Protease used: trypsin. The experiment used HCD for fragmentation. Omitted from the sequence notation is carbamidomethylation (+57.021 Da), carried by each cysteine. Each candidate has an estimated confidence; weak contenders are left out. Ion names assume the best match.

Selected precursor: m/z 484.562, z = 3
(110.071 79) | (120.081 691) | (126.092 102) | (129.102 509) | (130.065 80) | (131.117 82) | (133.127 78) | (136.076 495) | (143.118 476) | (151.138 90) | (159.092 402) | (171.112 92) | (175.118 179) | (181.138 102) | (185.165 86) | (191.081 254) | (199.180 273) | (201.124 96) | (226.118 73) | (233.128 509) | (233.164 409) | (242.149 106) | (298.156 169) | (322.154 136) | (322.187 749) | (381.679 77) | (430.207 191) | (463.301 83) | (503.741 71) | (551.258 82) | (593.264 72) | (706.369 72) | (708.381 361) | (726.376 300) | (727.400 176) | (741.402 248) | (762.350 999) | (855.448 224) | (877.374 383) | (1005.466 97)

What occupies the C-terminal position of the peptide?
R, that is, arginine.

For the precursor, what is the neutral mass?
(m/z − 1.00728) × 3 = 1450.664 Da.

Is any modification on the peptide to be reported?
No, there is none to report.

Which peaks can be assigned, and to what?
  175.118 y1 +R
  322.187 y2 +F
  551.258 y4 +ND
  762.350 y6 +PN
  381.679 y6^2
  877.374 y7 +D
  1005.466 y8 +K
  233.128 a2
  430.207 internal WKD
  120.081 Imm-F
  136.076 Imm-Y
  159.092 Imm-W

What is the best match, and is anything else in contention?
PYWKDPNNDFR, 0.99

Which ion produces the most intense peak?
The peak at m/z 762.350 is the ion y6, which here means the last 6 residues (PNNDFR), charge 1+.

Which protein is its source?
Thioredoxin domain-containing protein 17 (TXNDC17, Q9BRA2), residues 75 to 85.